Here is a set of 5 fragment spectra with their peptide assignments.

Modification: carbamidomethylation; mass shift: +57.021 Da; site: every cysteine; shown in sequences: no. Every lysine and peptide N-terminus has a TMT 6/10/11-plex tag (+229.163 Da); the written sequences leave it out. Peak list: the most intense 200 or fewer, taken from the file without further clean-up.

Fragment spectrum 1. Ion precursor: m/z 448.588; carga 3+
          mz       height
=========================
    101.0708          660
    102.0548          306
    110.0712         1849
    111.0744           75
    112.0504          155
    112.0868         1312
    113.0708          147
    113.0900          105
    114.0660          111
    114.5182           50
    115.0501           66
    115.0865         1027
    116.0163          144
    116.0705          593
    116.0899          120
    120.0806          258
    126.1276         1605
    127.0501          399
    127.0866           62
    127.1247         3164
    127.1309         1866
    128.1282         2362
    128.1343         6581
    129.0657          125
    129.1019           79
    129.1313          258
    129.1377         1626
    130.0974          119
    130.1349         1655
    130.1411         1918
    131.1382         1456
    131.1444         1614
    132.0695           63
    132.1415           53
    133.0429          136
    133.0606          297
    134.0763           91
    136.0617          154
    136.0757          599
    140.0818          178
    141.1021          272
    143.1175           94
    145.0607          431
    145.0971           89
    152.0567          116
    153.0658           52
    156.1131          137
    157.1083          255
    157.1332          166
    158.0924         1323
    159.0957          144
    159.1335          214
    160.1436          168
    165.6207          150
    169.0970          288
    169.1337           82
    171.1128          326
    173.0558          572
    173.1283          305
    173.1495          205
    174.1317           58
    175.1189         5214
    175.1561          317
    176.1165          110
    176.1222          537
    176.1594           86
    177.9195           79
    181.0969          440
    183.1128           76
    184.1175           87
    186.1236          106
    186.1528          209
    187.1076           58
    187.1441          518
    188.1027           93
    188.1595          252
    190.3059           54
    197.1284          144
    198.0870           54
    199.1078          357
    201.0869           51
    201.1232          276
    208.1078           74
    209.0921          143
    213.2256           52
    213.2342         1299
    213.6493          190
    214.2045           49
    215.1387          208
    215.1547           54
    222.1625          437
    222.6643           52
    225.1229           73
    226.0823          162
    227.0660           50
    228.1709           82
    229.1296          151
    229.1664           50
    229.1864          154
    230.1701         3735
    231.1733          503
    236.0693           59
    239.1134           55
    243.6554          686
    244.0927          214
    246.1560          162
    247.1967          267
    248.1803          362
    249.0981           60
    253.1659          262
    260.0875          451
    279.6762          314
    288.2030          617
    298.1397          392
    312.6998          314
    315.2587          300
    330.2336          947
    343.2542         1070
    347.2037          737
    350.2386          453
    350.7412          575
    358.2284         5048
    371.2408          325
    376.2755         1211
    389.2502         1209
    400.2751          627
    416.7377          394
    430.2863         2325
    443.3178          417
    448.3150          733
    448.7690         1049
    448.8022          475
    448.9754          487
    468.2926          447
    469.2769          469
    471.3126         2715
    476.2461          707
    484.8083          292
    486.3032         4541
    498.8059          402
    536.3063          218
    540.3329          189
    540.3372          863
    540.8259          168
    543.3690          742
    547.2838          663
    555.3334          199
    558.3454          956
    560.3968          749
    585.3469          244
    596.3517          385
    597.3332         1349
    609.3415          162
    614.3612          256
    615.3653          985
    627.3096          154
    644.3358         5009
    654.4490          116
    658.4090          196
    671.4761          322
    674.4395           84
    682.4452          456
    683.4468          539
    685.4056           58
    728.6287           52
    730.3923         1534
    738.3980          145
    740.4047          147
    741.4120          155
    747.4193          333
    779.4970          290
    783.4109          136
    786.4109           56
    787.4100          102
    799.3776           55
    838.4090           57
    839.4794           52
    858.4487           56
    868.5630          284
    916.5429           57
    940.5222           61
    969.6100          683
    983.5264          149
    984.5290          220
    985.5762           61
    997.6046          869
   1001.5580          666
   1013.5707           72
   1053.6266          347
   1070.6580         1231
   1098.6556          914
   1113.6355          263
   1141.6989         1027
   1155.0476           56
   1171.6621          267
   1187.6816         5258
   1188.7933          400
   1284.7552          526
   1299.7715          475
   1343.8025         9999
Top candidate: QLSGDQPTIR, high
Fragment matches: y1 (175.12), y2 (288.20), y3 (389.25), y4 (486.30), y4^2 (243.66), y5 (614.36), y7 (786.41), b1 (358.23), b2 (471.31), b3 (558.35), b4 (615.37), b5 (730.39), b6 (858.45), y1-H2O (157.11), y1-NH3 (158.09), y3-H2O (371.24), y3-H2O^2 (186.12), y4-H2O (468.29), y4-NH3 (469.28), y5-H2O (596.35), y5-NH3 (597.33), b3-H2O (540.33), a1 (330.23), a2 (443.32), internal-SGD (260.09), immonium Q (101.07), immonium R-NH3 (112.09), tag ion (230.17), tag reporter (126.13), tag reporter (127.12), tag reporter (127.13), tag reporter (128.13), tag reporter (128.13), tag reporter (129.13), tag reporter (129.14), tag reporter (130.13), tag reporter (130.14), tag reporter (131.14), tag reporter (131.14), immonium R-NH3+i (113.09), tag reporter+i (132.14), y1-NH3+i (159.10), y1+i (176.12), tag ion+i (231.17)

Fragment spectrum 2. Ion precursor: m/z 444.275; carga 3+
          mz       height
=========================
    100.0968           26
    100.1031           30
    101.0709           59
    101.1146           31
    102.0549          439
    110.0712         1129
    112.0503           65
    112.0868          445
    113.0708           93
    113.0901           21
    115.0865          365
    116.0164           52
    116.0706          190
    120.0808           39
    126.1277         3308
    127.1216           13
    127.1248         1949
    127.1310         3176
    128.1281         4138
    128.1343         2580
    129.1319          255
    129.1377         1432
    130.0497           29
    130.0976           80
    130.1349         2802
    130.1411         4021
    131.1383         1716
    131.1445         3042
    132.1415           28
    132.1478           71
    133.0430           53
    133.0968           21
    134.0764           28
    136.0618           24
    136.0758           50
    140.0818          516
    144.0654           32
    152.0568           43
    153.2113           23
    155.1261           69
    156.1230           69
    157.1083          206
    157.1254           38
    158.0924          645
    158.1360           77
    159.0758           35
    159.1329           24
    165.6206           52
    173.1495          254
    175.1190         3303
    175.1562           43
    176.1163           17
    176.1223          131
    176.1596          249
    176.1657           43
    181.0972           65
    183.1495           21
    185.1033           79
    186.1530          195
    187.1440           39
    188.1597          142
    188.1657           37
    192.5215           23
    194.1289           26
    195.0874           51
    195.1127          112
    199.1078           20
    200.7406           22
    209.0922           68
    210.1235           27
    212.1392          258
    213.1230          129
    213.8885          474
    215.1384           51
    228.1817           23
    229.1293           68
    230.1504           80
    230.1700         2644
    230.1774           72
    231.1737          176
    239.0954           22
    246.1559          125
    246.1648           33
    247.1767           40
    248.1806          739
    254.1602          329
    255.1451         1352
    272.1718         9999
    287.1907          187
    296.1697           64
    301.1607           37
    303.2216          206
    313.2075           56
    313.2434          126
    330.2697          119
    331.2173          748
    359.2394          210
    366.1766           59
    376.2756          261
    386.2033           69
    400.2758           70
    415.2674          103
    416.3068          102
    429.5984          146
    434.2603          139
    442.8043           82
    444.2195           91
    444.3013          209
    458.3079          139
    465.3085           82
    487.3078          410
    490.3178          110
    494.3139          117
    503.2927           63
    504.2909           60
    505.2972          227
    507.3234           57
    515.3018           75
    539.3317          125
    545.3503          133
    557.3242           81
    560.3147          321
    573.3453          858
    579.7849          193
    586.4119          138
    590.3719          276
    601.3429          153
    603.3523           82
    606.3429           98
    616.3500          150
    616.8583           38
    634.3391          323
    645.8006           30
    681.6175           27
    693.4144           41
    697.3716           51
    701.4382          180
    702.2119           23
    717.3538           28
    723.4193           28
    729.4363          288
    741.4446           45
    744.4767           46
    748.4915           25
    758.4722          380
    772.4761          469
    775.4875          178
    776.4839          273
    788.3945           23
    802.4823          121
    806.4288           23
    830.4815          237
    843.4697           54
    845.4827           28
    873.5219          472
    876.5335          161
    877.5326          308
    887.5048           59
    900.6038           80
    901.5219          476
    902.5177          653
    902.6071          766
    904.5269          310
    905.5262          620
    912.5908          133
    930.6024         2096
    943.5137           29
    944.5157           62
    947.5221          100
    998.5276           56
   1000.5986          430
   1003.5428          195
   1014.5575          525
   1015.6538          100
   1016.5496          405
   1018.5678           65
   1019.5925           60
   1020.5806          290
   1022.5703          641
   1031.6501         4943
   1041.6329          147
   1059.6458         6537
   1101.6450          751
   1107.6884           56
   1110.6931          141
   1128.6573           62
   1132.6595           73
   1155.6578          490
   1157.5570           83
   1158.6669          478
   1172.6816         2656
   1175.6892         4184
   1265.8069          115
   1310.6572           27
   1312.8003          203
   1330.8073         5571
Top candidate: TLEKEPR, fairly high
Fragment matches: y1 (175.12), y2 (272.17), y4 (758.47), y6 (1000.60), b1 (331.22), b3 (573.35), b4 (930.60), b5 (1059.65), y1-H2O (157.11), y1-NH3 (158.09), y2-H2O (254.16), y2-NH3 (255.15), y4-NH3 (741.44), b4-H2O (912.59), b5-H2O (1041.63), a1 (303.22), a2 (416.31), a3 (545.35), a4 (902.61), a5 (1031.65), precursor (1330.81), internal-EK (487.31), internal-EKE (616.35), internal-LEKE (729.44), immonium E (102.05), immonium R-NH3 (112.09), tag ion (230.17), tag reporter (126.13), tag reporter (127.12), tag reporter (127.12), tag reporter (127.13), tag reporter (128.13), tag reporter (128.13), tag reporter (129.13), tag reporter (129.14), tag reporter (130.13), tag reporter (130.14), tag reporter (131.14), tag reporter (131.14), immonium R-NH3+i (113.09), tag reporter+i (132.14), tag reporter+i (132.15), y1+i (176.12), tag ion+i (231.17)

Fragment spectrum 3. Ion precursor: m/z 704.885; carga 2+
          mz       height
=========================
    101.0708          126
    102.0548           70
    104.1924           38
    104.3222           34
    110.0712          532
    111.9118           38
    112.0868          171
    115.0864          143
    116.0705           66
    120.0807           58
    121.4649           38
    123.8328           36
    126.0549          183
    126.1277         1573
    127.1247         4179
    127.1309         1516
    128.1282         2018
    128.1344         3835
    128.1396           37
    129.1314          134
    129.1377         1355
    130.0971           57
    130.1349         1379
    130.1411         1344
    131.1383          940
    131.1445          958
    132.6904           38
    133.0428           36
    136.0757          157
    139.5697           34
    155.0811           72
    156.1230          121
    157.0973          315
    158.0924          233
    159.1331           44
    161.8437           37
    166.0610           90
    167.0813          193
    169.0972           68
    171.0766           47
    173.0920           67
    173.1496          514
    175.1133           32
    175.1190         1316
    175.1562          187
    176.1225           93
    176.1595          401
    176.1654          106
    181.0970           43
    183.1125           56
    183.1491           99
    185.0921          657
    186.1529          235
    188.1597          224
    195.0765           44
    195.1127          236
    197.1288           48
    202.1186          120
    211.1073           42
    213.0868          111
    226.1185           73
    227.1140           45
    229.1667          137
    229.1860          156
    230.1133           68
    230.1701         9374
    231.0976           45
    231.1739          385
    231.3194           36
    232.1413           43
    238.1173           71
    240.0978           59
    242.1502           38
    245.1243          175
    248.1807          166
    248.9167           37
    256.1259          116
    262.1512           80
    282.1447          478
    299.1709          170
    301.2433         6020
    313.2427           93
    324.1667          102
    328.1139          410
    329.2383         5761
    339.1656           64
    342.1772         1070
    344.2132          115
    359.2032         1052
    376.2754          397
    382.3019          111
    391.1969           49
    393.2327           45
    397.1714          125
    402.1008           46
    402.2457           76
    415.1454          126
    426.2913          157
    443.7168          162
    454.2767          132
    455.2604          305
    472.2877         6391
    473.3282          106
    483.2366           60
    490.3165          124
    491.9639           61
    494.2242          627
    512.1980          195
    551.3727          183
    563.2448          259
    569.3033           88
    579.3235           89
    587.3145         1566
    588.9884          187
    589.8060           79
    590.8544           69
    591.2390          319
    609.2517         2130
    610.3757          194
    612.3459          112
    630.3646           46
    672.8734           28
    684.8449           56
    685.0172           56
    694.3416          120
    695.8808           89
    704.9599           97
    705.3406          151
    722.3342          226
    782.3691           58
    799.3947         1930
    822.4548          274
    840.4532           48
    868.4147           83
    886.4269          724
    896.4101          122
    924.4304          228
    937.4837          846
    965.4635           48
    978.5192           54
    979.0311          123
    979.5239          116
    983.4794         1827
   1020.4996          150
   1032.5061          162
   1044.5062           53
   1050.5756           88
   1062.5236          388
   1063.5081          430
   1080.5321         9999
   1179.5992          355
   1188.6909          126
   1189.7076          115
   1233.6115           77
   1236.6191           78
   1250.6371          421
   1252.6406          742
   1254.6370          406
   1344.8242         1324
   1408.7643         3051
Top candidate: VPPSPDDLPSR, high
Fragment matches: y1 (175.12), y2 (262.15), y3 (359.20), y4 (472.29), y5 (587.31), y7 (799.39), y8 (886.43), y8^2 (443.72), y9 (983.48), y10 (1080.53), b1 (329.24), b2 (426.29), b4 (610.38), b6 (822.45), b7 (937.48), b8 (1050.58), y1-NH3 (158.09), y2-NH3 (245.12), y3-NH3 (342.18), y4-H2O (454.28), y4-NH3 (455.26), y5-H2O (569.30), y7-NH3 (782.37), y7-H2O^2 (391.20), y8-H2O (868.41), y9-H2O (965.46), y9-H2O^2 (483.24), y10-H2O (1062.52), y10-NH3 (1063.51), a1 (301.24), precursor-H2O^2 (695.88), precursor (1408.76), internal-PS-CO (157.10), internal-PS-H2O (167.08), internal-PS (185.09), internal-PP (195.11), internal-PD (213.09), internal-PPS (282.14), internal-PDD (328.11), internal-PSPD (397.17), internal-SPDD (415.15), internal-PPSPD (494.22), internal-PSPDD (512.20), internal-PPSPDD (609.25), immonium R-NH3 (112.09), tag ion (230.17), tag reporter (126.13), tag reporter (127.12), tag reporter (127.13), tag reporter (128.13), tag reporter (128.13), tag reporter (128.14), tag reporter (129.13), tag reporter (129.14), tag reporter (130.13), tag reporter (130.14), tag reporter (131.14), tag reporter (131.14), y1+i (176.12), tag ion+i (231.17)

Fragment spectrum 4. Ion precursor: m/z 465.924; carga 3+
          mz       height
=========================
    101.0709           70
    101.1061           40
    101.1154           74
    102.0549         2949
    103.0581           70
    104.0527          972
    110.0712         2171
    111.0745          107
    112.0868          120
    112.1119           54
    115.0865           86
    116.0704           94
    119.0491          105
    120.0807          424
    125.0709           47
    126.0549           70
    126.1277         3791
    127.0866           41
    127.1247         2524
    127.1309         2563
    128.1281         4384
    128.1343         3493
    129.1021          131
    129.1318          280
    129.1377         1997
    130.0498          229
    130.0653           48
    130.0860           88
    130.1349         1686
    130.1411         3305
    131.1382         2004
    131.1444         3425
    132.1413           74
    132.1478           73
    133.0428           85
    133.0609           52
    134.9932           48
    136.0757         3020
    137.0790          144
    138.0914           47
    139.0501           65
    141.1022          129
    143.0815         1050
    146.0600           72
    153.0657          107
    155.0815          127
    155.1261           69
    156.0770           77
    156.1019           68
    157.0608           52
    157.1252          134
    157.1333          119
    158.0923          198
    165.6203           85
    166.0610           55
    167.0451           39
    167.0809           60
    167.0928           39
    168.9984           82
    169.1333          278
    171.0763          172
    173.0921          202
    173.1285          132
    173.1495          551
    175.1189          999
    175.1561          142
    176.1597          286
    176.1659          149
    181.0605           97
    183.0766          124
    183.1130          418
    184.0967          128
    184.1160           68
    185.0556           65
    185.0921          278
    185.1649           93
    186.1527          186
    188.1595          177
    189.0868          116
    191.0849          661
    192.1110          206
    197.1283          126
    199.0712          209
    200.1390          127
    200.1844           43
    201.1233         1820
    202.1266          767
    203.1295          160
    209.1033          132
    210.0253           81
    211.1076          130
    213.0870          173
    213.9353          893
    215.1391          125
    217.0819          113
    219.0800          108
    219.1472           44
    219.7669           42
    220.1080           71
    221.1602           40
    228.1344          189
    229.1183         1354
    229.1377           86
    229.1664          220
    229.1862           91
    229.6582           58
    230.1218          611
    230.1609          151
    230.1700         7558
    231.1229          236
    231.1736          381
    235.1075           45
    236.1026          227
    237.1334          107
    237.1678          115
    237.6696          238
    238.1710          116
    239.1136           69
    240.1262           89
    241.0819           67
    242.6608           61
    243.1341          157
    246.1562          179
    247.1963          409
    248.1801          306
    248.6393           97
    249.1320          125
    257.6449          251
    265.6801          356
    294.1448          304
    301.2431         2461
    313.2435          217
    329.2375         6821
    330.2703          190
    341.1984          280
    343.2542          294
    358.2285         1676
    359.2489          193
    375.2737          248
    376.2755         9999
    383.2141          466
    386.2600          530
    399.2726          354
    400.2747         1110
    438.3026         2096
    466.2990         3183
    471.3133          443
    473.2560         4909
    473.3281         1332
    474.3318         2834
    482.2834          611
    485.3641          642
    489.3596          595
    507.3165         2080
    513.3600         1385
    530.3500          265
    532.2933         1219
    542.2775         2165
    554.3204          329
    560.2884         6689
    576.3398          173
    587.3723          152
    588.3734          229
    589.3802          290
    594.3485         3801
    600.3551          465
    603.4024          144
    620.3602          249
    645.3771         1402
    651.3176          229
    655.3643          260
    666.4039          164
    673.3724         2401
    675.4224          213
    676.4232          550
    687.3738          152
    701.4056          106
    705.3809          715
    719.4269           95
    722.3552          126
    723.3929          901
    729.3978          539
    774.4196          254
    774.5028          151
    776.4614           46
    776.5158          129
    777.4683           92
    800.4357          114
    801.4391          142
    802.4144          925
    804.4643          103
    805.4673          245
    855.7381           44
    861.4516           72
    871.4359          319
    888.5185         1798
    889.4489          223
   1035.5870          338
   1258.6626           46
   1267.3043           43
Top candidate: QDSLESMK, high
Fragment matches: y1 (376.28), y2 (507.32), y3 (594.35), y4 (723.39), b1 (358.23), b2 (473.26), b3 (560.29), b4 (673.37), b5 (802.41), b6 (889.45), y1-NH3 (359.25), y3-H2O (576.34), y4-H2O (705.38), b3-H2O (542.28), b4-H2O (655.36), b6-H2O (871.44), a3 (532.29), a4 (645.38), a5 (774.42), a6 (861.45), immonium Q (101.07), immonium E (102.05), immonium M (104.05), tag ion (230.17), tag reporter (126.13), tag reporter (127.12), tag reporter (127.13), tag reporter (128.13), tag reporter (128.13), tag reporter (129.13), tag reporter (129.14), tag reporter (130.13), tag reporter (130.14), tag reporter (131.14), tag reporter (131.14), immonium E+i (103.06), tag reporter+i (132.14), tag reporter+i (132.15), tag ion+i (231.17)

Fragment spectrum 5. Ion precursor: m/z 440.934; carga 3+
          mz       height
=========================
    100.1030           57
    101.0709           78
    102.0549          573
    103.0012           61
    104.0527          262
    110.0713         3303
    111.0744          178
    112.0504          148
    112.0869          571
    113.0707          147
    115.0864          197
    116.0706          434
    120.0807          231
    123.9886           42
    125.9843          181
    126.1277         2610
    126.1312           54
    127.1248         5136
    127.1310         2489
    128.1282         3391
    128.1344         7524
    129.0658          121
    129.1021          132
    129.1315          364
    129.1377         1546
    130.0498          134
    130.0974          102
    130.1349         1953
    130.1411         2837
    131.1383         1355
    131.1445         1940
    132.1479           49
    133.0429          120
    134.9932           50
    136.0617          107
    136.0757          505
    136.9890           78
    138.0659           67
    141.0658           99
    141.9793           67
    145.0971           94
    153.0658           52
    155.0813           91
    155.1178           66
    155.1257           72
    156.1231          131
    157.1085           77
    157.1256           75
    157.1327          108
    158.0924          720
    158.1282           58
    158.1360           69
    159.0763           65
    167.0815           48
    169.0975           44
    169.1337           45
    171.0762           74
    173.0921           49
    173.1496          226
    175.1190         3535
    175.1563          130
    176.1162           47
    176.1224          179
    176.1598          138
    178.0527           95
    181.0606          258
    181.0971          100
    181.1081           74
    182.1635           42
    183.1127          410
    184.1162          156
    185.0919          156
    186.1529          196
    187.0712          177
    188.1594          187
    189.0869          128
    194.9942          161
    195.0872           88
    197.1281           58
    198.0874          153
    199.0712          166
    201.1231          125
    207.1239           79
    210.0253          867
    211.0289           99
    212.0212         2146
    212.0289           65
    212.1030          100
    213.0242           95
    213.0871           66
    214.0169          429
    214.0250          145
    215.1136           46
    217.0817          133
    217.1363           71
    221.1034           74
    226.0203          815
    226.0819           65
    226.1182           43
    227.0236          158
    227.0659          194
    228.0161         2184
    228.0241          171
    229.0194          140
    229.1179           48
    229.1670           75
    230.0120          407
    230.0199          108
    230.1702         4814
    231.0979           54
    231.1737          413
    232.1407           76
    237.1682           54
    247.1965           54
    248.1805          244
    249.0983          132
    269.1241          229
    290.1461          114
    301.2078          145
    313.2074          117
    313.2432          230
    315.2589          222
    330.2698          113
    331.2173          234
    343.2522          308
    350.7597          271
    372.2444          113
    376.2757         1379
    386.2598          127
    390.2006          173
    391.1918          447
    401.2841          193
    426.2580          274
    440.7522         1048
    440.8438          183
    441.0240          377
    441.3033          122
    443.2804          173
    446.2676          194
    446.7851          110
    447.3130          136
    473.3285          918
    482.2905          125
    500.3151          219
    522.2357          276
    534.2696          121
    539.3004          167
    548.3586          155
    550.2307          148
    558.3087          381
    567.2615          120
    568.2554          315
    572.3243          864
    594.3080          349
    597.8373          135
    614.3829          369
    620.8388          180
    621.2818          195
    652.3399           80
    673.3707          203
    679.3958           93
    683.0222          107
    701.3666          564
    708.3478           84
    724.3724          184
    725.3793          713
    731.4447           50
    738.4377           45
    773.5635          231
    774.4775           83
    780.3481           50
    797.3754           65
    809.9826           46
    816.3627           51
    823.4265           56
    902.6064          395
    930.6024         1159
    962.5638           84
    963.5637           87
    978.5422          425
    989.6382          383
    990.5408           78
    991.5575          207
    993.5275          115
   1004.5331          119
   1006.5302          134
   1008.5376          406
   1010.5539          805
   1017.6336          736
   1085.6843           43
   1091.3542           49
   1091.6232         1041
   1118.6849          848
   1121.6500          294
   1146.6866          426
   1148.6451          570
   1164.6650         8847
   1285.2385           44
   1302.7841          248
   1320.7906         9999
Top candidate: LKTESER, fairly high
Fragment matches: y1 (175.12), y3 (391.19), y5 (621.28), y6 (978.54), b1 (343.25), b2^2 (350.76), b3^2 (401.28), b4 (930.60), b5 (1017.63), b6 (1146.69), y1-H2O (157.11), y1-NH3 (158.09), b5-H2O^2 (500.32), a1 (315.26), a3 (773.56), a4 (902.61), a5 (989.64), a6 (1118.68), precursor (1320.79), immonium E (102.05), immonium R-NH3 (112.09), tag ion (230.17), tag reporter (126.13), tag reporter (126.13), tag reporter (127.12), tag reporter (127.13), tag reporter (128.13), tag reporter (128.13), tag reporter (129.13), tag reporter (129.14), tag reporter (130.13), tag reporter (130.14), tag reporter (131.14), tag reporter (131.14), tag reporter+i (132.15), y1+i (176.12), tag ion+i (231.17)

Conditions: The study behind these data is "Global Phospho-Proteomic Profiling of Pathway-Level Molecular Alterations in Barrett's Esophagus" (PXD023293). The biological material was derived from Homo sapiens. Protein cleavage by trypsin. Recorded on Q Exactive HF-X. The peak lists were processed by MaxQuant, which moves fragments of known charge to their 1+ m/z.